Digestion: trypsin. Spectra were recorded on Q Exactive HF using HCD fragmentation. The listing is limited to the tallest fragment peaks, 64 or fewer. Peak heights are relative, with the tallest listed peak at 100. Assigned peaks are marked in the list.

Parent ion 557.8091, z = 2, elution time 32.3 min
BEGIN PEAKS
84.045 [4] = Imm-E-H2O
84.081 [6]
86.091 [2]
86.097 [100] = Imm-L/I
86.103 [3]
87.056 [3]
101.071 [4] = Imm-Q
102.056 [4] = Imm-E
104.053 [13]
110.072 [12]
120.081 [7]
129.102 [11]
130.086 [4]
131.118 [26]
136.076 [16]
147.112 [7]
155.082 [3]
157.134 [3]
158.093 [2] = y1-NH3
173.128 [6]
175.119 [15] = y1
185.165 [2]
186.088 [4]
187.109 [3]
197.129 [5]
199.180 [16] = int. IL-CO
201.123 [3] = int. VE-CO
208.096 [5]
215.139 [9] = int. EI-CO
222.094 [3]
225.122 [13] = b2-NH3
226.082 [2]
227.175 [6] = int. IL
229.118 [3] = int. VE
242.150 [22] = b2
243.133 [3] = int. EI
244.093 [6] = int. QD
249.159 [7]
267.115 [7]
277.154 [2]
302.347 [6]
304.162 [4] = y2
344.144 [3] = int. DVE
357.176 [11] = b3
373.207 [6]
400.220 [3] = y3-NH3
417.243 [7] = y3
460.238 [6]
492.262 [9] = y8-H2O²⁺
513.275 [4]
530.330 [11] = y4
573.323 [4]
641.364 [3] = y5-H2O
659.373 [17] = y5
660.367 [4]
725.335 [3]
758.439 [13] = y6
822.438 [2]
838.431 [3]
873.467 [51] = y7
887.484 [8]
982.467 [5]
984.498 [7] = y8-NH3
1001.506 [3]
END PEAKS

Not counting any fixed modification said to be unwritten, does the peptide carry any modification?
No modification to report.

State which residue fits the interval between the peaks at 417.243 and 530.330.
Observed difference: 113.087. Matching residue: leucine or isoleucine (L/I). Residue mass: 113.084.

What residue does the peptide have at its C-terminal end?
Arginine, symbol R.

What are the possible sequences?
LQDVEILER
Confidence: 0.99

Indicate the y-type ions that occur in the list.
y1, y2, y3, y4, y5, y6 and y7.

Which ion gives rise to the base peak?
The peak at m/z 86.097 belongs to Imm-L/I, i.e. the immonium ion of leucine or isoleucine.

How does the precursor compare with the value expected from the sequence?
Referenced to the computed m/z of 557.8088, the error is +0.6 ppm.

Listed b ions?
b2 and b3.